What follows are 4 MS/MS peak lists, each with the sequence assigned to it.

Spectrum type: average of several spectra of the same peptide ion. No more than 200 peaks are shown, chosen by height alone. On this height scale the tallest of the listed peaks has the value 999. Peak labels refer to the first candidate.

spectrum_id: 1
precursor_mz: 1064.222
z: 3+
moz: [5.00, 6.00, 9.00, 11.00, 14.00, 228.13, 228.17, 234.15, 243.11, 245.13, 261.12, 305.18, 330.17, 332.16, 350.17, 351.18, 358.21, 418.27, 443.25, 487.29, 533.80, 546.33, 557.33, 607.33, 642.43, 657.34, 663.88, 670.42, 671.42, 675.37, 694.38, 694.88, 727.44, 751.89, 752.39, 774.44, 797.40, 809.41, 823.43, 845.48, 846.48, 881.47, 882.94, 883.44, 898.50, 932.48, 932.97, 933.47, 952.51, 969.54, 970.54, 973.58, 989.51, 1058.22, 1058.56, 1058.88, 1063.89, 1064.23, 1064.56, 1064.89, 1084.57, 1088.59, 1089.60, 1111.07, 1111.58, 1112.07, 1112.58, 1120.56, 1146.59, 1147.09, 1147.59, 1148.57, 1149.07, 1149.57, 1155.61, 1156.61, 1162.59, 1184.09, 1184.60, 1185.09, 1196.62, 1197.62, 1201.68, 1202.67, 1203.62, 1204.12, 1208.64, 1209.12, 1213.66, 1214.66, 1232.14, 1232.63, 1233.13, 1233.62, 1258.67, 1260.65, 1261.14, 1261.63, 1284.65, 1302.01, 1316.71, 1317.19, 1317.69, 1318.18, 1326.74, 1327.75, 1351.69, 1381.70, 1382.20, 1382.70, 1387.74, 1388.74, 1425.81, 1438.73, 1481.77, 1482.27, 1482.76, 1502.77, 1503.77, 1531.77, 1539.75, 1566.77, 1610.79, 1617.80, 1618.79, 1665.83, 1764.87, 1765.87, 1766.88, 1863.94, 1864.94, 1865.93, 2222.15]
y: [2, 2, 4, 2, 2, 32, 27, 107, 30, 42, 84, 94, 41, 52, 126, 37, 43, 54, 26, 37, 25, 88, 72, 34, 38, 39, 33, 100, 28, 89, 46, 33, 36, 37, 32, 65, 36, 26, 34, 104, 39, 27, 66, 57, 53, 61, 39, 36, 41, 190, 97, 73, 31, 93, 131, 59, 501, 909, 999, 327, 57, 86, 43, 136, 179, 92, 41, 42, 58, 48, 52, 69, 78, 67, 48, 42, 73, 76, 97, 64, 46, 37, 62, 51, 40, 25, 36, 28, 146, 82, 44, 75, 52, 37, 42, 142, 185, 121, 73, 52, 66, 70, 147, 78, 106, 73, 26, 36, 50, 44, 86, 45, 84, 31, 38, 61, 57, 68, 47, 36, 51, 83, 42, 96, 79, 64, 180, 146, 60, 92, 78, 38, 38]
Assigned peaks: 228.13 internal-LGG, 228.17 b2, 234.15 y2, 245.13 internal-PF, 305.18 y3, 330.17 internal-SLE, 358.21 internal-PFI, 418.27 y4, 443.25 internal-SLEL, 487.29 y10²⁺, 546.33 y6, 557.33 b5, 642.43 a6, 670.42 b6, 671.42 b6 isotope, 675.37 y7, 694.38 y14²⁺, 694.88 y14²⁺ isotope, 727.44 b7, 751.89 y15²⁺, 752.39 y15²⁺ isotope, 774.44 y8, 809.41 y16²⁺, 845.48 y9, 846.48 y9 isotope, 881.47 b9-H2O, 882.94 y17²⁺, 883.44 y17²⁺ isotope, 932.48 y18²⁺, 932.97 y18²⁺ isotope, 933.47 y18²⁺ 2nd isotope, 952.51 b10-H2O, 973.58 y10, 1058.22 precursor-H2O³⁺, 1058.56 precursor-H2O³⁺ isotope, 1058.88 precursor-H2O³⁺ 2nd isotope, 1064.23 precursor³⁺, 1064.56 precursor³⁺ isotope, 1064.89 precursor³⁺ 2nd isotope, 1088.59 y11, 1089.60 y11 isotope, 1111.07 y21²⁺, 1111.58 y21²⁺ isotope, 1112.07 y21²⁺ 2nd isotope, 1112.58 y21²⁺ 3rd isotope, 1146.59 y22²⁺, 1147.09 y22²⁺ isotope, 1147.59 y22²⁺ 2nd isotope, 1196.62 b12-H2O, 1197.62 b12-H2O isotope, 1201.68 y12, 1202.67 y12 isotope, 1209.12 b23²⁺, 1232.63 y24²⁺, 1233.13 y24²⁺ isotope, 1233.62 y24²⁺ 2nd isotope, 1258.67 b24²⁺, 1316.71 y13, 1317.69 y26²⁺, 1318.18 y26²⁺ isotope, 1351.69 b26²⁺, 1387.74 y14, 1388.74 y14 isotope, 1438.73 y28²⁺, 1502.77 y15, 1503.77 y15 isotope, 1617.80 y16, 1618.79 y16 isotope, 1764.87 y17, 1765.87 y17 isotope, 1766.88 y17 2nd isotope, 1863.94 y18, 1864.94 y18 isotope, 1865.93 y18 2nd isotope
Best candidate: KVSLELGGN[+0.9840]APFIVFDDADLDKAVEGALASK
Confidence: 0.99
Close rivals: n/a
Protein match: Succinate-semialdehyde dehydrogenase [NADP(+)] GabD (gabD, P25526)
Residues whose order the peaks leave open: K1-V2, L4-E5, G8-N9, P11-I13, S30-K31

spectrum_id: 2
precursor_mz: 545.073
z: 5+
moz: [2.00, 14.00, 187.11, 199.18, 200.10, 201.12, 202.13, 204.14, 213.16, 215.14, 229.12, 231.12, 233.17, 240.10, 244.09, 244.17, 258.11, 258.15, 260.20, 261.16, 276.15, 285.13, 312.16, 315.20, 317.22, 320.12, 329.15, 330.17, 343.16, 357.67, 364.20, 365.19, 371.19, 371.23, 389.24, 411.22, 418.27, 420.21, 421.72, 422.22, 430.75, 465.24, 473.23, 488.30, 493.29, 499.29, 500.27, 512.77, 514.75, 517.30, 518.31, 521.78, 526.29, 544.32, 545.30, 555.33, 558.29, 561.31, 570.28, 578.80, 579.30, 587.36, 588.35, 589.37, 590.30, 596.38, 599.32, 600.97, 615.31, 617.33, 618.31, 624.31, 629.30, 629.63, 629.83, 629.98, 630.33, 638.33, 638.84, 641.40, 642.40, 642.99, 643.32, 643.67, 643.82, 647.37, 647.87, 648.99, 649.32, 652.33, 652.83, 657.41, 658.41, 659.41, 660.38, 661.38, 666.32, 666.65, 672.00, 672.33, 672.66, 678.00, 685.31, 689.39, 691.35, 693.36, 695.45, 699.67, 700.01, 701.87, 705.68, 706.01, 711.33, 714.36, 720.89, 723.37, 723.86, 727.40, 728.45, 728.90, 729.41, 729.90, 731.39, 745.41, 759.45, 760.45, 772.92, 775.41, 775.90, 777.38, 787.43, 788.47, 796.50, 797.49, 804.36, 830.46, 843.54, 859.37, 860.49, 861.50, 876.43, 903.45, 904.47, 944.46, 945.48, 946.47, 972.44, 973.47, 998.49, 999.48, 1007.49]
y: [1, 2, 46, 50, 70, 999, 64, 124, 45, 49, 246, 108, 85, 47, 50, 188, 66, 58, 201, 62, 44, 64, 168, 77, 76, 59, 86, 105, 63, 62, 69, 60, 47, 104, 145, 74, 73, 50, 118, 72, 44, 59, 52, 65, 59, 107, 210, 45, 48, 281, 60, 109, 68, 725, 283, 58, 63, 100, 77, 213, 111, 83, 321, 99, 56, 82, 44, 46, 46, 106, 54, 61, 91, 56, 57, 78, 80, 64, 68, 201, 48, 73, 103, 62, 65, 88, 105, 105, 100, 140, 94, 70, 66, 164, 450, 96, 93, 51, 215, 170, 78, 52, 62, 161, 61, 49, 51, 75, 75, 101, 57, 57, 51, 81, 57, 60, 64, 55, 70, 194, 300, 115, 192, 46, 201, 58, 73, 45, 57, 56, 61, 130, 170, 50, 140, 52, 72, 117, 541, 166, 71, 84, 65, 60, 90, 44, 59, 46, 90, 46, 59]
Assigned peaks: 260.20 y2, 364.20 b6²⁺, 371.23 y3-H2O, 389.24 y3, 421.72 b7²⁺, 422.22 b7²⁺ isotope, 465.24 b8²⁺, 473.23 y14³⁺, 493.29 b4, 499.29 y4-H2O, 500.27 y4-NH3, 512.77 b9-H2O²⁺, 517.30 y4, 518.31 y4 isotope, 521.78 b9²⁺, 570.28 b10-H2O²⁺, 588.35 y5, 630.33 b17³⁺, 689.39 y6, 693.36 b12-H2O²⁺, 711.33 y20³⁺, 727.40 b6, 775.90 b13²⁺, 903.45 y9-NH3, 904.47 y9-NH3 isotope, 973.47 b18²⁺
Best candidate: KHNLPHN[+0.9840]SLN[+0.9840]FVFHGGSGSTAQEIK
Confidence: 0.95
Close rivals: KHN[+0.9840]LPHNSLN[+0.9840]FVFHGGSGSTAQEIK, probability 0.05
These differ only in where the modification sits.
Protein match: Fructose-bisphosphate aldolase class 2 (fbaA, P0AB71)
Residues whose order the peaks leave open: K1-L4, N10-F11, V12-F13, H14-S17, I24-K25

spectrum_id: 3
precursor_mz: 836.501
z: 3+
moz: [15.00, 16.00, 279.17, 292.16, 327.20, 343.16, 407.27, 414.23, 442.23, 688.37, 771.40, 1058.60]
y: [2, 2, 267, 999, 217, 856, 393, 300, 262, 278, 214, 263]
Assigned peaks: 279.17 y2, 292.16 internal-YK, 327.20 internal-NIV, 343.16 b3, 407.27 y3, 414.23 a4, 442.23 b4, 688.37 b6, 771.40 b7-H2O, 1058.60 b10
Best candidate: LDNVFVTVIGLLTILNIVYKLF
Confidence: 0.90
Close rivals: n/a
Protein match: Threonine/serine transporter TdcC (tdcC, P0AAD8)
Residues whose order the peaks leave open: L1-N3, F5-V6, T7-G10, L11-Y19, L21-F22

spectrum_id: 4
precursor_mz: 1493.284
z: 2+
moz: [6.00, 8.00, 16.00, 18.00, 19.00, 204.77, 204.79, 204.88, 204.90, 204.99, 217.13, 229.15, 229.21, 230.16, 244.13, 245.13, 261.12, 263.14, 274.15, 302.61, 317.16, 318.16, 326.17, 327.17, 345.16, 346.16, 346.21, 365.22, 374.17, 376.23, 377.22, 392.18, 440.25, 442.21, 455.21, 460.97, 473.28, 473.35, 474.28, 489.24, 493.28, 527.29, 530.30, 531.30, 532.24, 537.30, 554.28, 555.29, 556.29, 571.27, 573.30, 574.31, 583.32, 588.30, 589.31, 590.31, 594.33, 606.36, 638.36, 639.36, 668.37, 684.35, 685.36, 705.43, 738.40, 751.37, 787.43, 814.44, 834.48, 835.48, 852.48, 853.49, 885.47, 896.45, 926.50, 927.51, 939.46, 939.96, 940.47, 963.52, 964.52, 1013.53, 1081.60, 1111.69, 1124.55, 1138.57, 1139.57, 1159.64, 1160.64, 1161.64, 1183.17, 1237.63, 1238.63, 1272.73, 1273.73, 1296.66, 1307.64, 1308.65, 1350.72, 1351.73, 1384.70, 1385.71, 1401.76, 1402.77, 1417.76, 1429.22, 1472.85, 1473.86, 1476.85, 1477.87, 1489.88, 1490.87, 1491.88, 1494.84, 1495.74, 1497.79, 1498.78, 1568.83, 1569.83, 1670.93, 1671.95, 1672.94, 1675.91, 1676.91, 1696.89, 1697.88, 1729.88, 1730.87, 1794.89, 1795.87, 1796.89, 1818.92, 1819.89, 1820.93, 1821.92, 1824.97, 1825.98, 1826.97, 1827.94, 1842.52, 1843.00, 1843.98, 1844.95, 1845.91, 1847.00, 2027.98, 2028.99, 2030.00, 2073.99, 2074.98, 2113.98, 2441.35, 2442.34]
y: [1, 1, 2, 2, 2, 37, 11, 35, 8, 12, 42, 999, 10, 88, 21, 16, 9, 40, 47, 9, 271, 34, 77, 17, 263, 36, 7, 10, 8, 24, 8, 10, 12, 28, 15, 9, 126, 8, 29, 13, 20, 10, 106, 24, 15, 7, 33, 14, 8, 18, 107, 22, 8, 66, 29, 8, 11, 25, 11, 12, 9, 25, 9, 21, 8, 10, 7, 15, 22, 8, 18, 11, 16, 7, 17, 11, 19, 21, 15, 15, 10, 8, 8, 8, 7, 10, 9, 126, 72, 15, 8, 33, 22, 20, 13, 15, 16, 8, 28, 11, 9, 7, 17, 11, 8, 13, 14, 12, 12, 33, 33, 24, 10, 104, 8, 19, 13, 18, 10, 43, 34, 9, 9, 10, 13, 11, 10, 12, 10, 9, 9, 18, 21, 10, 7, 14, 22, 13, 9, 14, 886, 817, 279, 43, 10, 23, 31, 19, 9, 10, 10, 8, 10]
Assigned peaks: 326.17 internal-PVE, 327.17 internal-PVE isotope, 346.21 y3, 455.21 internal-PVEE, 493.28 y4, 554.28 internal-PVEEV, 555.29 internal-PVEEV isotope, 556.29 internal-PVEEV 2nd isotope, 606.36 y5, 705.43 y6, 834.48 y7, 835.48 y7 isotope, 963.52 y8, 964.52 y8 isotope, 1159.64 y10, 1160.64 y10 isotope, 1161.64 y10 2nd isotope, 1272.73 y11, 1273.73 y11 isotope, 1401.76 y12, 1402.77 y12 isotope, 1670.93 y15, 1671.95 y15 isotope, 1672.94 y15 2nd isotope, 1824.97 y17-H2O, 1825.98 y17-NH3, 1826.97 y17-NH3 isotope, 1827.94 y17-NH3 2nd isotope, 1843.00 y17, 1843.98 y17 isotope
Best candidate: LEASDGIMVARGDLGVEIPVEEVIFAQK
Confidence: 0.90
Close rivals: n/a
Protein match: Pyruvate kinase I (pykF, P0AD61)
Residues whose order the peaks leave open: L1-R11, G12-D13, L14-V16, P19-V20, A26-K28

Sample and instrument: Taxonomy: Escherichia coli. The experiment used HCD for fragmentation.